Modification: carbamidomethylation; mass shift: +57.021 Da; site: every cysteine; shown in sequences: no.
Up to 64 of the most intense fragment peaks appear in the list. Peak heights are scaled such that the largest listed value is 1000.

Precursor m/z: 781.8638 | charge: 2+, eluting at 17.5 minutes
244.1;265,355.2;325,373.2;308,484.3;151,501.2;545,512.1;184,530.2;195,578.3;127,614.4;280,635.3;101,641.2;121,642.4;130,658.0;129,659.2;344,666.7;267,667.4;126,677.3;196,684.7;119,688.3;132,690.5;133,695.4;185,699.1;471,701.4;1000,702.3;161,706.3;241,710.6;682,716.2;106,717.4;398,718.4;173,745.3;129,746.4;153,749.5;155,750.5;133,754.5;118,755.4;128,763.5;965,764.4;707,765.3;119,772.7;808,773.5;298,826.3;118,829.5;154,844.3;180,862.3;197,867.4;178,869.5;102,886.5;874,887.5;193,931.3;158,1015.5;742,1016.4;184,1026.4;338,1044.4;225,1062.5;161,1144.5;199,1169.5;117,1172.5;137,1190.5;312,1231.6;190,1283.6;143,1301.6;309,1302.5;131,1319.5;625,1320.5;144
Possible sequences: {"ETTSEEGQSIQEPK": "confident, 99%"}
Theoretical neutral mass: 1561.7108 Da
Error: +1.5 ppm
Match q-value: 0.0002
Specificity: one end was not made by the enzyme
Residues the ladder does not order: P13-K14
Interpreted peaks: y2 = 244.1, y3-H2O = 355.2, y3 = 373.2, y4-NH3 = 484.3, y4 = 501.2, b5-H2O = 530.2, y5 = 614.4, b6-H2O = 659.2, y12++ = 666.7, b6 = 677.3, y6 = 701.4, y6 13C = 702.3, b7-H2O = 716.2, y13++ = 717.4, precursor-H2O++ = 772.7, y7 = 829.5, b8-H2O = 844.3, b8 = 862.3, y8 = 886.5, y8 13C = 887.5, b9-H2O = 931.3, y9 = 1015.5, y9 13C = 1016.4, b10-H2O = 1044.4, b10 = 1062.5, y10 = 1144.5, b11-H2O = 1172.5, b11 = 1190.5, y11 = 1231.6, b12-H2O = 1301.6, b12 = 1319.5, b12 13C = 1320.5

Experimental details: Fragmentation was carried out by CID, with Orbitrap Fusion ETD as the instrument. The fragment scans are low resolution (about ±0.5 m/z). The peptides are synthetic standards.